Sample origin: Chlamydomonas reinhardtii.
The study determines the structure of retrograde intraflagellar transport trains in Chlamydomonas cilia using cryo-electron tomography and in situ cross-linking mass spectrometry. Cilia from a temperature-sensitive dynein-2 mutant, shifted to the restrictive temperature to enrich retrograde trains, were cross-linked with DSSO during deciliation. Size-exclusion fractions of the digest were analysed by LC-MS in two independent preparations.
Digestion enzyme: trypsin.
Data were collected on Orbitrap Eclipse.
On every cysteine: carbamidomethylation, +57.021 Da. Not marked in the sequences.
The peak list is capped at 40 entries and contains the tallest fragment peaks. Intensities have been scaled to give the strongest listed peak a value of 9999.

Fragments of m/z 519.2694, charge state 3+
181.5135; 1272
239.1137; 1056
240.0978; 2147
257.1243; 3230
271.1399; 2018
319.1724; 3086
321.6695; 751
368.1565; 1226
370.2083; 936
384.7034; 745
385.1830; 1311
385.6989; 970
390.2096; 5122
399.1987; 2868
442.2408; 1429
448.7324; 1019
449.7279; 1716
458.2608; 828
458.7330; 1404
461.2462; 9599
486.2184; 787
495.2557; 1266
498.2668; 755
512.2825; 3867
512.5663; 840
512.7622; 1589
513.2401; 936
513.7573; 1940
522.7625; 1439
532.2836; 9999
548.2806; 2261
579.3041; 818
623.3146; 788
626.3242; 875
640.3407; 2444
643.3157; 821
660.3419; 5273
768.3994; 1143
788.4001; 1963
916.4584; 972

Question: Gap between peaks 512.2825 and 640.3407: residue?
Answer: gap=128.0582; residue=glutamine (Q); residue mass=128.0586

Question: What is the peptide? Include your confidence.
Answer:
1. AAQQLQQQQAAAGSR [high]

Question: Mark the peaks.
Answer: 532.2836 -> y_6, 461.2462 -> y_5, 660.3419 -> y_7, 390.2096 -> y_4, 512.2825 -> b_5, 257.1243 -> internal QQ, 319.1724 -> y_3, 399.1987 -> b_4, 640.3407 -> b_6, 271.1399 -> b_3, 788.4001 -> y_8, 513.7573 -> y_10-H2O++, 449.7279 -> y_9-H2O++, 522.7625 -> y_10++, 458.7330 -> y_9++, 385.1830 -> internal QQQ, 495.2557 -> b_5-NH3, 768.3994 -> b_7, 916.4584 -> y_9, 385.6989 -> y_8-H2O++, 513.2401 -> internal QQQQ, 370.2083 -> internal QQL, 643.3157 -> y_7-NH3, 579.3041 -> y_11++, 623.3146 -> b_6-NH3, 498.2668 -> internal QQLQ, 321.6695 -> y_7-H2O++

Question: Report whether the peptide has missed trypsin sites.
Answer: Missed sites: 0.

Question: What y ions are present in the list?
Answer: y3, y4, y5, y6, y7, y8, y9, y10 and y11.

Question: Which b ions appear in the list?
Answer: b3, b4, b5, b6 and b7.